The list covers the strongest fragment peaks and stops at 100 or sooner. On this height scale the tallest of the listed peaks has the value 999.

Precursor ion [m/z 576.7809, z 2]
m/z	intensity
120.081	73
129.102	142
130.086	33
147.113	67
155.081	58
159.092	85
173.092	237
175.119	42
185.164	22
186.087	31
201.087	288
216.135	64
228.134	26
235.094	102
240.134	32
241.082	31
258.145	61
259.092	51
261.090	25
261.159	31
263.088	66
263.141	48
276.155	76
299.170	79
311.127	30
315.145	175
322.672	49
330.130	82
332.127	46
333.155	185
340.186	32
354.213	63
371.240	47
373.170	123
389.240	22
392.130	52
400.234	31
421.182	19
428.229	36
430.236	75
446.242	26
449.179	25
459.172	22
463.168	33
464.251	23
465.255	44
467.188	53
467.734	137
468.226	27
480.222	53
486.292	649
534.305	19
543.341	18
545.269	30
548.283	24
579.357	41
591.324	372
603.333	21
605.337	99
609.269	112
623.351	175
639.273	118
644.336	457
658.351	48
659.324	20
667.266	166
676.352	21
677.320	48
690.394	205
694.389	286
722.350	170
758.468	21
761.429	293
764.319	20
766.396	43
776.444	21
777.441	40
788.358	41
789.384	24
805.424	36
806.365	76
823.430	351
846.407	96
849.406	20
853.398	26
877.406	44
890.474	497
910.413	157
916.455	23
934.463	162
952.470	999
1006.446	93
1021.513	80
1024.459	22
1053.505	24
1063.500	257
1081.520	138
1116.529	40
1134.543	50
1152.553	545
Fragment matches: 129.10 = y1-H2O | 130.09 = y1-NH3 | 147.11 = y1 | 173.09 = a2 | 201.09 = b2 | 241.08 = internal EE-H2O | 258.15 = y2-H2O | 259.09 = internal EE | 276.16 = y2 | 330.13 = b3 | 340.19 = internal PIE | 389.24 = y3 | 459.17 = b4 | 467.19 = internal EEAH | 467.73 = y8-H2O^2+ | 468.23 = y8-NH3^2+ | 486.29 = y4 | 605.34 = y5-H2O | 623.35 = y5 | 639.27 = a6 | 667.27 = b6 | 694.39 = y6 | 764.32 = b7 | 805.42 = y7-H2O | 823.43 = y7 | 849.41 = a8 | 877.41 = b8 | 934.46 = y8-H2O | 952.47 = y8 | 1006.45 = b9 | 1063.50 = y9-H2O | 1081.52 = y9 | 1152.55 = precursor
Potential peptides:
1. AEEEAHPIEK (confident)
Chemical formula: C49H77N13O19 | Monoisotopic mass: 1151.5459 Da | Error: +1.2 ppm | From protein: Ketol-acid reductoisomerase (NADP(+)) (ilvC, A0A2X0VPQ1) | Protein positions: 307-316 | Neutral mass: 1151.547 Da | Order not shown by the fragments: none

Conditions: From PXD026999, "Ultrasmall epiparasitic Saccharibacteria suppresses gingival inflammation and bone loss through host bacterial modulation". Source organism: Schaalia odontolytica. The study asks how association with the ultrasmall epibiont Saccharibacteria (TM7) changes its host bacterium Schaalia odontolytica XH001 and its ability to induce periodontal inflammation. Cell wall proteomes of XH001 cultures with and without the TM7 epibiont (5 biological replicates each) were compared by nanoLC-MS/MS. Recorded for this sample: material: cell wall; medium: brain heart infusion (BHI) broth; time: 24 h growth; extract: mutanolysin-released cell wall proteins. The proteins had been digested by trypsin. Acquired on Orbitrap Fusion.